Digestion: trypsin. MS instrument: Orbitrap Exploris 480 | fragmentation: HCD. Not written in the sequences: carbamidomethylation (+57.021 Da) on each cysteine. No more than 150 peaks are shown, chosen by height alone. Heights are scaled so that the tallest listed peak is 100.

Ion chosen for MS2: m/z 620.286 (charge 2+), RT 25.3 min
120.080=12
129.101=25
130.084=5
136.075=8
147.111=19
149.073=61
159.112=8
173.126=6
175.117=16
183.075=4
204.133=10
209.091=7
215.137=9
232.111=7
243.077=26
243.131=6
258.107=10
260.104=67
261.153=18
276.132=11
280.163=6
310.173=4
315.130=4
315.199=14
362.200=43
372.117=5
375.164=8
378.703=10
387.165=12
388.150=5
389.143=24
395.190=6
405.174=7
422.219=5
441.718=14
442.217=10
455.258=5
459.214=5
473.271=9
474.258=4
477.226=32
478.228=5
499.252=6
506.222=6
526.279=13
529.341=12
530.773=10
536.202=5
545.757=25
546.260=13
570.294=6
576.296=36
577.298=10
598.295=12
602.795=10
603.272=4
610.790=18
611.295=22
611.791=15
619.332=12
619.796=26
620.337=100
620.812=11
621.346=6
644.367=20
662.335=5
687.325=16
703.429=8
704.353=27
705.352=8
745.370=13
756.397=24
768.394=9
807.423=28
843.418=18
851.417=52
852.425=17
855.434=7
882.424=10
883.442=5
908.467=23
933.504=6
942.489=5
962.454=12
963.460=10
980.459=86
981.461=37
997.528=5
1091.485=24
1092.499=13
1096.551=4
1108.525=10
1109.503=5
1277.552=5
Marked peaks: 147.11 = y1, 204.13 = y2, 261.15 = y3, 362.20 = y4, 477.23 = y5, 576.30 = y6, 704.35 = y7, 851.42 = y8, 980.46 = y9, 1108.53 = y10, 260.10 = b2, 389.14 = b3, 129.10 = y1-H2O, 130.08 = y1-NH3, 459.21 = y5-H2O, 687.33 = y7-NH3, 962.45 = y9-H2O, 1091.49 = y10-NH3, 545.76 = y10-H2O++, 243.08 = b2-NH3, 372.12 = b3-NH3, 232.11 = a2, 258.11 = int QE, 276.13 = int FQ, 387.17 = int QEF-H2O, 405.17 = int QEF, 120.08 = imm. F, 478.23 = y5 isotope, 546.26 = y10-H2O++ isotope, 577.30 = y6 isotope, 705.35 = y7 isotope, 852.43 = y8 isotope, 963.46 = y9-H2O isotope, 981.46 = y9 isotope
Candidate peptides:
1. MQEFQVDTGGK, near certain
PTMs: none
Elemental formula: C52H82N14O19S
Bonds covered: 10 of 10
Observed mass: 1238.557 Da
Termini: one end was not made by the enzyme